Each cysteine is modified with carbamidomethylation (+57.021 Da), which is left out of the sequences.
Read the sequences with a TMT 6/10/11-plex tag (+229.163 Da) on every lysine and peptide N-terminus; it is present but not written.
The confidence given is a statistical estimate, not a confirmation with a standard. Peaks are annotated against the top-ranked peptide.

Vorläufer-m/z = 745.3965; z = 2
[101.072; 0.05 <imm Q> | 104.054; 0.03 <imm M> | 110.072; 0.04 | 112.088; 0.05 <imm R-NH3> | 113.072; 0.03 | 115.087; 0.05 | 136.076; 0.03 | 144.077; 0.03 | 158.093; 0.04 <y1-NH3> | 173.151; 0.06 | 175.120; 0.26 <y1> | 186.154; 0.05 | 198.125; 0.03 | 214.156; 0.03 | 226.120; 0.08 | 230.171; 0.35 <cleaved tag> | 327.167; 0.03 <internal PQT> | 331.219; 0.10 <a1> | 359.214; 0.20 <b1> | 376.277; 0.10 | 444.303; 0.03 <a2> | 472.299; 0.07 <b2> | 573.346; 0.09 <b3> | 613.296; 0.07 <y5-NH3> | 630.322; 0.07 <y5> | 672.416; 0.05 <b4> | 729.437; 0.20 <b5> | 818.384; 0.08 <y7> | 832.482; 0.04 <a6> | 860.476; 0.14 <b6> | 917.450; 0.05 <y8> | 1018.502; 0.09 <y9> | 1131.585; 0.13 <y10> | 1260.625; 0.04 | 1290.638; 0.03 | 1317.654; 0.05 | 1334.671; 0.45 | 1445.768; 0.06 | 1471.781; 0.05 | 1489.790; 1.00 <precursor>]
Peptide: ELTVGMPQTER, very high
Precursor mass error: -1.7 ppm | Share of listed intensity explained: 73% | Protein: ATP phosphoribosyltransferase regulatory subunit (hisZ, Q0K971) | Observed mass: 1488.778 Da | Residues whose order the peaks leave open: P7-E10

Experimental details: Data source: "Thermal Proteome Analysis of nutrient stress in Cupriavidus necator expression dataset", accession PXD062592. The sample is from Cupriavidus necator H16. Sample conditions: strain: H16; material: cells. Digestion protease: trypsin. Which instrument? Q Exactive. Fragment m/z values are singly charged equivalents where a charge could be assigned, and as recorded otherwise.